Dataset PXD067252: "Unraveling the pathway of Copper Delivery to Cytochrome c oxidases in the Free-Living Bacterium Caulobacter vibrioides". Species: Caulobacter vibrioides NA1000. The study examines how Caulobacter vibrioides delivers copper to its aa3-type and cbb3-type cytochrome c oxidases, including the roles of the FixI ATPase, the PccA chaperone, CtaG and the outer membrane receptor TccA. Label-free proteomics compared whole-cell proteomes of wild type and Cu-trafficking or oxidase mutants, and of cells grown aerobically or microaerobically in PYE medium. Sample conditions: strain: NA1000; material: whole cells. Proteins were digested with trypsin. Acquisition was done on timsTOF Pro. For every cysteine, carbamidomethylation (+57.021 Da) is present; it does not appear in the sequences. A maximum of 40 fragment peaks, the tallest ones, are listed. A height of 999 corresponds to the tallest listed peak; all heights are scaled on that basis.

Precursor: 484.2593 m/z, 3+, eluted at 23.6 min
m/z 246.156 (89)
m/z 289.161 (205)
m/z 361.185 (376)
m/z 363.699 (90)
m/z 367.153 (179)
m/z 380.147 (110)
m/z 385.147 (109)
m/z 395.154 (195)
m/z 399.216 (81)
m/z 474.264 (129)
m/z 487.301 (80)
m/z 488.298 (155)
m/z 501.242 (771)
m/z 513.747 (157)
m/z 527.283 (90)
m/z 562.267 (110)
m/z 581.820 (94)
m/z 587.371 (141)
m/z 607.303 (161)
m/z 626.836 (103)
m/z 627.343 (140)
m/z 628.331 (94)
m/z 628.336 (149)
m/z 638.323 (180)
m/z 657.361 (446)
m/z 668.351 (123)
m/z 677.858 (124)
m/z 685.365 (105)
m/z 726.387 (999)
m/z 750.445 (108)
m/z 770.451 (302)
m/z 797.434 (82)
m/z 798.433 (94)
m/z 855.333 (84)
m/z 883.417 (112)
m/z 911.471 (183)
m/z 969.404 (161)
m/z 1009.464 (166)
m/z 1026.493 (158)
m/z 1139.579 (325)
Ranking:
1. PTLIDNAPKPDNR 0.99
PTMs: none | Molecular formula: C62H103N19O21 | Calculated monoisotopic mass: 1449.7576 Da | Error: -1.0 ppm | Matched intensity: 47% | Cleavages seen: 8 of 12 | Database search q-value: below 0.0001 | Protein: Polyferredoxin protein fixG (fixG, A0A0H3C861) | Taxon: Caulobacter vibrioides | Measured neutral mass: 1449.756 Da
Ion assignments: 289.161: y2; 363.699: y6++; 399.216: y7++; 501.242: y4; 513.747: y9++; 626.836: y11++; 627.343: y11++ 13C; 668.351: y12-H2O++; 726.387: y6; 797.434: y7; 911.471: y8; 1009.464: y9-NH3; 1026.493: y9; 1139.579: y10